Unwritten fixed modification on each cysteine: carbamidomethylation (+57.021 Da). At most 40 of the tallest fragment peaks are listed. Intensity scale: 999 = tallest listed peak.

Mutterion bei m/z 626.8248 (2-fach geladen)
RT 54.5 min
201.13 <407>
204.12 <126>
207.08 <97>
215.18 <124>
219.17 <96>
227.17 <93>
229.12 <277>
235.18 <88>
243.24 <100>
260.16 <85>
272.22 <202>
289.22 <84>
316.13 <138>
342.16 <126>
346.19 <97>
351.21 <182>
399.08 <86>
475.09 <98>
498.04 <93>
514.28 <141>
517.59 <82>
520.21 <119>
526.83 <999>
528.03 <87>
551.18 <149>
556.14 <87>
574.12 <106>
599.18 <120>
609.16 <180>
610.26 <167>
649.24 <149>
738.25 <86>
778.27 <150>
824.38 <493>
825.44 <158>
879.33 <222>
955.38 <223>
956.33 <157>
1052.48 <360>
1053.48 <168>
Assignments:
201.13 b2
204.12 y2
351.21 y3
526.83 y9++
551.18 y5
824.38 y7
825.44 y7 13C
955.38 y8
956.33 y8 13C
1052.48 y9
1053.48 y9 13C
Proposed peptides:
* SIPMSWSLFGK: 99%
PTMs: none
Elemental formula: C59H89N13O15S
Calculated monoisotopic mass: 1251.6322 Da
Error: +2.3 ppm
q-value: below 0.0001
Residues whose order the peaks leave open: S1-I2, S5-W6, S7-L8, G10-K11

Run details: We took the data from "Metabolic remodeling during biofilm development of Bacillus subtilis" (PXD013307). The biological material was derived from Bacillus subtilis subsp. subtilis NCIB 3610 = ATCC 6051 = DSM 10. Conditions of this sample: strain: NCIB 3610; material: pellicle biofilm cells; time: 28 h. Digestion of the proteins employed trypsin. How were the ions fragmented? By HCD. The fragment scans are low resolution (about ±0.5 m/z).